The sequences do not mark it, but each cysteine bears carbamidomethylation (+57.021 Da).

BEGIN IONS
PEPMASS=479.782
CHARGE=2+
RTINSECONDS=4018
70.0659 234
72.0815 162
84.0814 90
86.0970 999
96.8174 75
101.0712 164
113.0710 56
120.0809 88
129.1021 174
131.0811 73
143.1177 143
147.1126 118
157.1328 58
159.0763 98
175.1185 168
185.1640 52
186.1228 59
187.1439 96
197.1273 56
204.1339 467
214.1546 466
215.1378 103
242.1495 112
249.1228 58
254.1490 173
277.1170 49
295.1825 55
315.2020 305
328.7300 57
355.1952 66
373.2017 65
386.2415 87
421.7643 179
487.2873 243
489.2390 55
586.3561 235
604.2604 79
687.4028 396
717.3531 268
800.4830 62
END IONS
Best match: GTITVTAPAK
Conf.: 0.99
Alternative assignments: none in contention
Modified residues: none; Elemental formula: C42H75N11O14; Calculated monoisotopic mass: 957.5495 Da; Intensity explained: 58%; Cleavages seen: 7 of 9; Measured neutral mass: 957.549 Da; Order not fixed by the main ion series: G1-T2, P8-A9
Assigned peaks:
ion	m/z
y(1)	147.11
y(3)	315.20
y(4)	386.24
y(5)	487.29
y(6)	586.36
y(7)	687.40
y(8)	800.48
b(2)	159.08
y(1)-H2O	129.10
b(3)-H2O	254.15
b(4)-H2O	355.20
a(2)	131.08
int TI-CO	187.14
int TI-H2O	197.13
int TI	215.14
immonium P	70.07
immonium V	72.08
immonium K-NH3	84.08
immonium L/I	86.10

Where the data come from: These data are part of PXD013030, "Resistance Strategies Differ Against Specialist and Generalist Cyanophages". Recorded for this sample: organism: Synechococcus; treatment: uninfected. Protein digestion was performed with trypsin. The spectra come from Q Exactive, and fragmentation was by HCD.